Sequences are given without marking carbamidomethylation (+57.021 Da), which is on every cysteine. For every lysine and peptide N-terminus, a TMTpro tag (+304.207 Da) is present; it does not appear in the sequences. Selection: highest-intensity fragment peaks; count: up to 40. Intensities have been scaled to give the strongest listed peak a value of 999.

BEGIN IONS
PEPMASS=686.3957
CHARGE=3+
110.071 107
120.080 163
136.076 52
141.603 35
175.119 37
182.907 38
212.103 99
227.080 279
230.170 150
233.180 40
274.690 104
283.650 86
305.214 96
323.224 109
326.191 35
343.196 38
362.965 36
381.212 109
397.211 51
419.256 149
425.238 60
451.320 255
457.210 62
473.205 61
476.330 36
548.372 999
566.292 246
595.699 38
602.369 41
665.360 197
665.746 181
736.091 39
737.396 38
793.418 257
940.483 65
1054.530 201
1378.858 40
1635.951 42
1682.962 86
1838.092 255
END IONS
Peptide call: NM[Oxidation]VQFNLQTLPK
How sure: 99%
Modified residues: oxidation on M2 | Chemical formula: C80[13C]14H155N19[15N]4O25S | Calculated monoisotopic mass: 2056.1636 Da | Mass error: +0.8 ppm | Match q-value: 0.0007 | Precursor neutral mass: 2056.165 Da | Order taken from the database: L7-L10
Labelled peaks:
- y1+, 451.320
- y2+, 548.372
- y2++, 274.690
- b1+, 419.256
- b2+, 566.292
- b3+, 665.360
- b4+, 793.418
- b5+, 940.483
- b6+, 1054.530
- internal LQT, 343.196
- imm(F), 120.080
- tag ion, 305.214

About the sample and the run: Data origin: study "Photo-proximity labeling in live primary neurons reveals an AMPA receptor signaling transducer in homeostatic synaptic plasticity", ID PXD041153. Biological source: Rattus norvegicus. Sample details: material: primary neurons. For digestion, trypsin was used. Instrument: Orbitrap Exploris 480. Charge deconvolution was applied to those fragments whose charge was readable.